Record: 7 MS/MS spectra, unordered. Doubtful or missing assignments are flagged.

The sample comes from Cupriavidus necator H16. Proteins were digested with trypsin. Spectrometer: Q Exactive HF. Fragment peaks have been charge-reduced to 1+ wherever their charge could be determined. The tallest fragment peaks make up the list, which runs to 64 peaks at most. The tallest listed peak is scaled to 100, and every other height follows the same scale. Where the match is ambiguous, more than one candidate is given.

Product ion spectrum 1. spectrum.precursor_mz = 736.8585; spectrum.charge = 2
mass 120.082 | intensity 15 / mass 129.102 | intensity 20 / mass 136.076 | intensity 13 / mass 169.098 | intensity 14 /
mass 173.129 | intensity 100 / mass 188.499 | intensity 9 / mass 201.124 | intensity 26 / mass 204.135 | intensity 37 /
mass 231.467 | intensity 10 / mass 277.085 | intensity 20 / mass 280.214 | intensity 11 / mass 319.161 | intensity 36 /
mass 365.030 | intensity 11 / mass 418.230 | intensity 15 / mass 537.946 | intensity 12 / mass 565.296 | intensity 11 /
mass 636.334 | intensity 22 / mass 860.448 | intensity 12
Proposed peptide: TVM[+15.9949]ENFVAFVD[+57.0215]K (0.20); TVM[+15.9949]ENFVAFVDK[+57.0215] (0.15)
Localization is not certain.
Precursor neutral mass: 1471.702 Da
Assignments (top candidate):
mz,ion
120.082,F immonium
129.102,y1-H2O
173.129,a2
201.124,b2
277.085,internal M[+15.9949]E
319.161,y2
418.230,y3
565.296,y4
636.334,y5

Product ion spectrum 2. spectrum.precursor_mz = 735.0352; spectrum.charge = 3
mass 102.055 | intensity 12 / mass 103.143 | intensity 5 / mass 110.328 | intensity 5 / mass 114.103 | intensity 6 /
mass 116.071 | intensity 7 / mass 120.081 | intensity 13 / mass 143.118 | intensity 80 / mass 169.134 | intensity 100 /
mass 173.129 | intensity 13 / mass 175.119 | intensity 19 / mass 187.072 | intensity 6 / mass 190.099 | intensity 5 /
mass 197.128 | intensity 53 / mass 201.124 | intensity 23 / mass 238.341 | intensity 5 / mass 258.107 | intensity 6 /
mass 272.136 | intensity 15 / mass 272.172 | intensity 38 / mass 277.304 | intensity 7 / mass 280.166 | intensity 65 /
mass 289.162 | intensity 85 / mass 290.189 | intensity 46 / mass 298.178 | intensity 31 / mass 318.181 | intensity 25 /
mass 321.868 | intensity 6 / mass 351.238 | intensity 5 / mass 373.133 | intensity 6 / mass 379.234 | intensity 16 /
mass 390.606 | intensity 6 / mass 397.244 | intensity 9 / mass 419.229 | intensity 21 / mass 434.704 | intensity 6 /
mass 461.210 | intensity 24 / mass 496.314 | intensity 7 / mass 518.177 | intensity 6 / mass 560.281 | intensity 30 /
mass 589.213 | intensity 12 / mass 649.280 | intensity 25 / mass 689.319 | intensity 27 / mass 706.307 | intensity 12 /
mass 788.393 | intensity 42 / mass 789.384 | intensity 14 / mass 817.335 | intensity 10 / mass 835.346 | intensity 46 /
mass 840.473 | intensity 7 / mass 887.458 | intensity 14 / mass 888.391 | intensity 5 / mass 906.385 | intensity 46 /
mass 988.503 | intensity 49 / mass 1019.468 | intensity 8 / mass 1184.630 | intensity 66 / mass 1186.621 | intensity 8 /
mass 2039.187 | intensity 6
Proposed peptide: [+57.0215]-IFTDDGEAIPVTVVEVGDNR (0.75)
Precursor neutral mass: 2202.084 Da
Assignments:
mz,ion
102.055,E immonium
120.081,F immonium
143.118,a1
169.134,internal PV-CO
173.129,internal VT-CO
175.119,y1
187.072,internal GE
197.128,internal PV
201.124,internal VT
258.107,internal GEA
272.136,y2-NH3
280.166,internal PVT-H2O
289.162,y2
290.189,a2
298.178,internal PVT
318.181,b2
373.133,internal DGEA
397.244,internal PVTV
419.229,b3
461.210,y4
496.314,internal PVTVV
560.281,y5
649.280,b5
689.319,y6
706.307,b6
788.393,y7
817.335,b7-H2O
835.346,b7
887.458,y8
906.385,b8
988.503,y9
1019.468,b9
1184.630,y11

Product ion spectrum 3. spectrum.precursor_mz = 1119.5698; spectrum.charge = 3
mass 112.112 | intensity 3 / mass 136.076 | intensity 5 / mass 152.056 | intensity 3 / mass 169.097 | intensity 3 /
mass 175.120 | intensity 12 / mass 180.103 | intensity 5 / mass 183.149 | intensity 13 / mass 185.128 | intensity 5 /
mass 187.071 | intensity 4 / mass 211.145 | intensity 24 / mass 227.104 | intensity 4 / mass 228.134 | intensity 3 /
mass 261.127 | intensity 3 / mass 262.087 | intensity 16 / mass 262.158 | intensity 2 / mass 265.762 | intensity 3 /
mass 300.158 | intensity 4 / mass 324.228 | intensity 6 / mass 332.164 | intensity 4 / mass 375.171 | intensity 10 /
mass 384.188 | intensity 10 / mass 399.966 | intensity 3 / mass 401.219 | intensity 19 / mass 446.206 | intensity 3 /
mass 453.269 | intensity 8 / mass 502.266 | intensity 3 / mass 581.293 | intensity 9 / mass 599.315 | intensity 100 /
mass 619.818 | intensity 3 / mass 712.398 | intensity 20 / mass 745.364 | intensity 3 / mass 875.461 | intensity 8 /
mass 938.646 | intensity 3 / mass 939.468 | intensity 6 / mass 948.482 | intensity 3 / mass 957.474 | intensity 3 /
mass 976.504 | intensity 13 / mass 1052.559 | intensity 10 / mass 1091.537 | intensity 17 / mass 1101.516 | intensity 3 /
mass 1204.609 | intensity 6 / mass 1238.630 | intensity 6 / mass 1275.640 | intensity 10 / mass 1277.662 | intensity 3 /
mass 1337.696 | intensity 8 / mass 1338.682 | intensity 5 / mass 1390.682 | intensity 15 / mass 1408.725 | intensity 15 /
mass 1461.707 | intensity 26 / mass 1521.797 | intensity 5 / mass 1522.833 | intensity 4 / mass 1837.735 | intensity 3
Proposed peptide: [+26.0157]-LALEGDKGELGEVAIM[+15.9949]NLADALDTYIPTPER (0.80)
Precursor neutral mass: 3355.688 Da
Assignments:
mz,ion
112.112,a1
136.076,Y immonium
175.120,y1
183.149,a2
185.128,internal AL
187.071,internal EG
211.145,b2
227.104,internal PE
228.134,internal NL
261.127,internal IM[+15.9949]
262.087,internal M[+15.9949]N
300.158,y5²⁺
324.228,b3
332.164,internal AIM[+15.9949]
375.171,internal IM[+15.9949]N
384.188,y3-NH3
401.219,y3
446.206,internal AIM[+15.9949]N
453.269,b4
502.266,y4
581.293,y5-H2O
599.315,y5
619.818,b12²⁺
712.398,y6
875.461,y7
939.468,b9
948.482,b18²⁺
976.504,y8
1052.559,b10
1091.537,y9
1204.609,y10
1238.630,b12
1275.640,y11
1337.696,b13
1390.682,y12
1408.725,b14
1461.707,y13
1521.797,b15

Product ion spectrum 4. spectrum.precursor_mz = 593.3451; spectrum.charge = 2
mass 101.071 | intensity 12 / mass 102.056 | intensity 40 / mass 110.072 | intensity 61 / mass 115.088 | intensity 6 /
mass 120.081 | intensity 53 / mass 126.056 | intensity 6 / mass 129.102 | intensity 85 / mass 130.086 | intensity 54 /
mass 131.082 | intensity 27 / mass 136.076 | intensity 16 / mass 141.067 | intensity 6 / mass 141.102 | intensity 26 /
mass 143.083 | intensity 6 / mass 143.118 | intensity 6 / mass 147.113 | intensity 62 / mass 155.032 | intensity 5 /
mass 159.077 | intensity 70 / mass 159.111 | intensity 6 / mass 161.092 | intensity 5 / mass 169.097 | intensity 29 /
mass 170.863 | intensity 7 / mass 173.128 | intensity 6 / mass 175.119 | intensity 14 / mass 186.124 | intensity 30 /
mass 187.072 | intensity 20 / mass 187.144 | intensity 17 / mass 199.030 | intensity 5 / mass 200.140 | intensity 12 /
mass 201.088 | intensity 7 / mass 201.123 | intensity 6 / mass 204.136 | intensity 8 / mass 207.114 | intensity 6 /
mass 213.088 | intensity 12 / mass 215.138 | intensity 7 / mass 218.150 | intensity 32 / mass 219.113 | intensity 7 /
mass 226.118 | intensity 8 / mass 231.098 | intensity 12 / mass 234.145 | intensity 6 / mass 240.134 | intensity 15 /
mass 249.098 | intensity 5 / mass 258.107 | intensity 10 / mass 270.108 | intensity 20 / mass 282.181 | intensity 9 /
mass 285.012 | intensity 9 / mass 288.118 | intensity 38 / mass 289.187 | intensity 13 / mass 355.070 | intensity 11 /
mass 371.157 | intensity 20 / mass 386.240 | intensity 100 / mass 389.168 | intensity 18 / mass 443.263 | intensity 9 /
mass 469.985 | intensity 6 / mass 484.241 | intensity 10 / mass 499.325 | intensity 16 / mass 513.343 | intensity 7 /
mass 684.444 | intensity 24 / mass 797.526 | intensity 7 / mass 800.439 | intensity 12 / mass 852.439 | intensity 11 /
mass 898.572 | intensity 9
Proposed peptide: TGETIK[+57.0215]IPAAK (0.90)
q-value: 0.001; From protein: DNA-binding protein HU family (hupB3, Q0K1U9); Residues: 65-75; Species: Cupriavidus necator; Precursor neutral mass: 1184.676 Da; Order taken from the database: T1-G2
Assignments:
mz,ion
102.056,E immonium
115.088,internal AA-CO
129.102,y1-H2O
130.086,y1-NH3
131.082,a2
141.067,b2-H2O
141.102,internal PA-CO
143.083,internal AA
147.113,y1
159.077,b2
169.097,internal PA
187.072,internal GE
187.144,internal TI-CO
200.140,y2-H2O
201.123,y2-NH3
213.088,internal ET-H2O
215.138,internal TI
218.150,y2
231.098,internal ET
240.134,internal PAA
270.108,b3-H2O
282.181,internal IPA
288.118,b3
289.187,y3
371.157,b4-H2O
386.240,y4
389.168,b4
484.241,b5-H2O
499.325,y5
513.343,internal TIK[+57.0215]I
684.444,y6
797.526,y7
898.572,y8

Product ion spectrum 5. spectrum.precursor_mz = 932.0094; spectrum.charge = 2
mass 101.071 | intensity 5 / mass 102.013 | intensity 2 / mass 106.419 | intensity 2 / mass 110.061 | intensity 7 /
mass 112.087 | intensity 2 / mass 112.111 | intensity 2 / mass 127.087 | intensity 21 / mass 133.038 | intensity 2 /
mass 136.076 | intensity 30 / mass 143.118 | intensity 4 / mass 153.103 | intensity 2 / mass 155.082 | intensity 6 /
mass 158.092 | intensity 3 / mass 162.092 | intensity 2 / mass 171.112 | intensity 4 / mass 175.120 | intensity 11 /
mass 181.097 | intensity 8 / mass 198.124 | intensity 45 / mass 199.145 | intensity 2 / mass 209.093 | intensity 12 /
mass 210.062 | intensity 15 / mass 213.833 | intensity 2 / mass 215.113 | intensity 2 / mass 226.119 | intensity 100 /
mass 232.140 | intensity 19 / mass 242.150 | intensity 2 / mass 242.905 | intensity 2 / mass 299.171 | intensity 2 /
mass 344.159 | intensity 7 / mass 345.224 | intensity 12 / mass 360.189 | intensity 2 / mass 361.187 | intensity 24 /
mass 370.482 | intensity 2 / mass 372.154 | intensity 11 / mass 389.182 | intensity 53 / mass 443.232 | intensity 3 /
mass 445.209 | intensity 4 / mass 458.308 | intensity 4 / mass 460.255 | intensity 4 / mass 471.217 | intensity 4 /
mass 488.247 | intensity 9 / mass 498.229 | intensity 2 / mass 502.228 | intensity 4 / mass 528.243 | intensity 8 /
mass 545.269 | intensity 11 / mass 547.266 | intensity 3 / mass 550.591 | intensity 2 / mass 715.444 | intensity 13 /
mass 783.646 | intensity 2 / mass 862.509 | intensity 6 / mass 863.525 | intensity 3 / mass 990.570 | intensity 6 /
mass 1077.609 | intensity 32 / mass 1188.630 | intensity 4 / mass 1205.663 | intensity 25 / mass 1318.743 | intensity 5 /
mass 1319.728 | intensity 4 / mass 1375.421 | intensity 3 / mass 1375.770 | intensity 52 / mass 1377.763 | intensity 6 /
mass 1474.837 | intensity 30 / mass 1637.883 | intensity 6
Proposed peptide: [+26.0157]-QAYVGLQSQFGSLLLGR (0.90)
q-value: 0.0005; From protein: Porin (H16_A3402, Q0K6A1); Residues: 122-138; Species: Cupriavidus necator; Precursor neutral mass: 1862.004 Da; Order taken from the database: G11-L13
Assignments:
mz,ion
101.071,Q immonium
112.087,R-NH3 immonium
127.087,a1
136.076,Y immonium
143.118,internal GL-CO
155.082,b1
158.092,y1-NH3
171.112,internal GL
175.120,y1
198.124,a2
209.093,b2-NH3
215.113,y2-NH3
226.119,b2
232.140,y2
242.150,internal LQ
299.171,internal GLQ
344.159,internal QSQ
345.224,y3
361.187,a3
372.154,b3-NH3
389.182,b3
458.308,y4
460.255,a4
471.217,b4-NH3
488.247,b4
528.243,b5-NH3
545.269,b5
715.444,y7
862.509,y8
990.570,y9
1077.609,y10
1188.630,y11-NH3
1205.663,y11
1318.743,y12
1375.770,y13
1474.837,y14
1637.883,y15

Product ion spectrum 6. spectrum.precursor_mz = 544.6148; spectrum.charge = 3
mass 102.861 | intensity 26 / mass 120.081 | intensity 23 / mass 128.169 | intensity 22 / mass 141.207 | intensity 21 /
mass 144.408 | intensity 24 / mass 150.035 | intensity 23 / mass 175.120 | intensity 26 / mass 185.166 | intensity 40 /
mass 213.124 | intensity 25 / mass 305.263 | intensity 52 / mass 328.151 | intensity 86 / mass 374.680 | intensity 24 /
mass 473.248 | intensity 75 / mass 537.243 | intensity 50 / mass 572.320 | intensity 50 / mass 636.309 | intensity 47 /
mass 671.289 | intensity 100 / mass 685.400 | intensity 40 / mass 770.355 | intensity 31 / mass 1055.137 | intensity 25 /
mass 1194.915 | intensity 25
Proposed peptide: [+26.0157]-VSDIDDVILVGGM[+15.9949]TR (0.90)
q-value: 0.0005; From protein: Chaperone protein DnaK (dnaK, Q0K757); Residues: 332-346; Species: Cupriavidus necator; Precursor neutral mass: 1630.823 Da; Order taken from the database: V1-S2, I4-D6, G11-T14
Assignments:
mz,ion
175.120,y1
213.124,b2
328.151,b3
473.248,y5-CH4SO
537.243,y5
572.320,y6-CH4SO
636.309,y6
671.289,b6
685.400,y7-CH4SO
770.355,b7

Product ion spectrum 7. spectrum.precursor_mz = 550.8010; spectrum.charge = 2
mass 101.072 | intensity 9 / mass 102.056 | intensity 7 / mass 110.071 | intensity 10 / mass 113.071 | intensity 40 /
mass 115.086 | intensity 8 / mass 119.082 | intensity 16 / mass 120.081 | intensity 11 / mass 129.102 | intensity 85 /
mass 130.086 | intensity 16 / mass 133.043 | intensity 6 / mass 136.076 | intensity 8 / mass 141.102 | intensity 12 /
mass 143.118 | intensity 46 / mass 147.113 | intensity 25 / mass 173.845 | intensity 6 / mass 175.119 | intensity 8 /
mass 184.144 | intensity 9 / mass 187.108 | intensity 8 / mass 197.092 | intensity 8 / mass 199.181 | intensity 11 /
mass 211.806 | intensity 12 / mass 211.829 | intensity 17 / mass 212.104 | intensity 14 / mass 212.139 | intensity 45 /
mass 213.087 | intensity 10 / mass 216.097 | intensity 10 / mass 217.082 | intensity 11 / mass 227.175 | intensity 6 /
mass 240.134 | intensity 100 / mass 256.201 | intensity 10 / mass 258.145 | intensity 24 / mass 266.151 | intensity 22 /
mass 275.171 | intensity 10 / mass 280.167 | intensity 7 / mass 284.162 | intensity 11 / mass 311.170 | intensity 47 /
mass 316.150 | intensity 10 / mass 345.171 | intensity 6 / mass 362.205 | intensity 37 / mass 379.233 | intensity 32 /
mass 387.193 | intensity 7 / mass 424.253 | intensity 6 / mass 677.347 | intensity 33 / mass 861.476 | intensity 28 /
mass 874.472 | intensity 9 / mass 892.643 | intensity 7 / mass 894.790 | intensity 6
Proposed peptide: [+26.0157]-VNALSEVSQK (0.90)
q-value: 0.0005; From protein: Chaperone protein DnaK (dnaK, Q0K757); Residues: 589-598; Species: Cupriavidus necator; Precursor neutral mass: 1099.587 Da; Order taken from the database: V1-N2, S5-V7
Assignments:
mz,ion
101.072,Q immonium
102.056,E immonium
129.102,y1-H2O
130.086,y1-NH3
147.113,y1
187.108,internal VS
212.139,a2
216.097,internal SQ
217.082,internal SE
240.134,b2
258.145,y2-NH3
275.171,y2
311.170,b3
316.150,internal SEV
345.171,y3-NH3
362.205,y3
424.253,b4
677.347,y6
861.476,y8